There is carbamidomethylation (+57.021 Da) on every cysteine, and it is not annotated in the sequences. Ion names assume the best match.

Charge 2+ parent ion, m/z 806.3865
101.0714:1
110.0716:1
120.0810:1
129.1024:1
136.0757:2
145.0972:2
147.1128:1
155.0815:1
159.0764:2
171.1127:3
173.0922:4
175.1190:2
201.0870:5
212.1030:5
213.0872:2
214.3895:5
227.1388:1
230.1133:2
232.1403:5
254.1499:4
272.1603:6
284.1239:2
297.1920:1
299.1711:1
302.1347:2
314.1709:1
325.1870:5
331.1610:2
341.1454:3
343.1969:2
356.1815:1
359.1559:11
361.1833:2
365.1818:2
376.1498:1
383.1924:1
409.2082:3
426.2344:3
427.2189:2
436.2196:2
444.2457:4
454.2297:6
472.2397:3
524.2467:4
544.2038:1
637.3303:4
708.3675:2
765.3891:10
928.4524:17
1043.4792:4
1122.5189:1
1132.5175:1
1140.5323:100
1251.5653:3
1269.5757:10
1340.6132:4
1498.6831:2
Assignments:
* 136.0757 = Y immonium
* 145.0972 = internal TA-CO
* 155.0815 = internal TA-H2O
* 159.0764 = internal GT
* 171.1127 = b2
* 173.0922 = internal TA
* 175.1190 = y1
* 201.0870 = internal AE
* 212.1030 = internal GTA-H2O
* 213.0872 = internal PD
* 230.1133 = internal GTA
* 232.1403 = y2
* 254.1499 = b3-H2O
* 272.1603 = b3
* 284.1239 = internal TAE-H2O
* 302.1347 = internal TAE
* 325.1870 = b4-H2O
* 343.1969 = b4
* 359.1559 = internal GTAE
* 361.1833 = y3
* 376.1498 = internal PDY
* 444.2457 = a5
* 454.2297 = b5-H2O
* 472.2397 = b5
* 524.2467 = y4
* 637.3303 = y5
* 708.3675 = y6
* 765.3891 = y7
* 928.4524 = y8
* 1043.4792 = y9
* 1122.5189 = y10-H2O
* 1140.5323 = y10
* 1269.5757 = y11
* 1340.6132 = y12
* 1498.6831 = y14
Peptide matches:
1) IGTAEPDYGALYEGR (0.99)
PTMs: none; Calculated monoisotopic mass: 1610.7577 Da; Precursor mass error: +0.5 ppm; Explained intensity: 85%; Bonds covered: 14 of 14; From protein: 1-phosphatidylinositol 4,5-bisphosphate phosphodiesterase gamma-1 (PLCG1, P19174); Location: 764-778; Species: Homo sapiens; Residues the ladder does not order: none

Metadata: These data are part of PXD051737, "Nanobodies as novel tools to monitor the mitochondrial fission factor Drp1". Organism(s): Homo sapiens. Sample details: strain: HEK293; material: cell lysate pull-down (bound fraction); extract: nanotrap immunoprecipitation. Proteins were digested with trypsin. The spectra were recorded on Q Exactive HF. Where isotope peaks gave a fragment's charge, it was converted to its singly charged m/z.